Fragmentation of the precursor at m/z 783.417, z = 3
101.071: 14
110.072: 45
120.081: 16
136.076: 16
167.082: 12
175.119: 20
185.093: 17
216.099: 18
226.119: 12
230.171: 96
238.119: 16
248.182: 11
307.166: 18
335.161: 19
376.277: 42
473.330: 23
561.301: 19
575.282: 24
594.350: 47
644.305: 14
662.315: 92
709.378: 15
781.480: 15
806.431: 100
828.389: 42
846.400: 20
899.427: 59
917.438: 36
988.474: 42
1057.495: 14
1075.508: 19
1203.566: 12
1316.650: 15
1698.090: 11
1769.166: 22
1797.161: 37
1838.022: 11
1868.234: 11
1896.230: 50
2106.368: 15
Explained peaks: y1 = 376.277, y3 = 594.350, y4 = 709.378, y5 = 806.431, b3 = 575.282, b4 = 662.315, b6 = 846.400, b7 = 917.438, b8 = 988.474, b9 = 1075.508, b10 = 1203.566, b11 = 1316.650, b4-H2O = 644.305, b6-H2O = 828.389, b7-H2O = 899.427, b9-H2O = 1057.495, internal SP-H2O = 167.082, internal SP = 185.093, internal SQ = 216.099, Q immonium = 101.071, cleaved tag = 230.171
Call: (tmt)-NC(cam)ASPSAASQLILPDSMK(tmt) (prob. 99%)
PTMs: a TMT 6/10/11-plex tag on the N-terminus, carbamidomethylation on C2 and a TMT 6/10/11-plex tag on K18 | Matched intensity: 66% | Backbone bonds with an ion: 12 of 17 | Neutral mass: 2347.229 Da | Order taken from the database: N1-A3, P5-S6, S16-M17

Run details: Species of origin: Homo sapiens. Conditions of this sample: strain: iPSC line with NKX2-1 GFP and SFTPC tdTomato reporters; material: iPSC-derived alveolar epithelial type 2 cells; genotype: doxycycline-inducible KRAS G12D in AAVS1; extract: whole proteome; tmt mix: doxycycline vs vehicle. Cleavage enzyme: trypsin. Spectrometer: Q Exactive HF-X. Processing: isotope clusters collapsed and converted to charge 1; other peaks left as measured.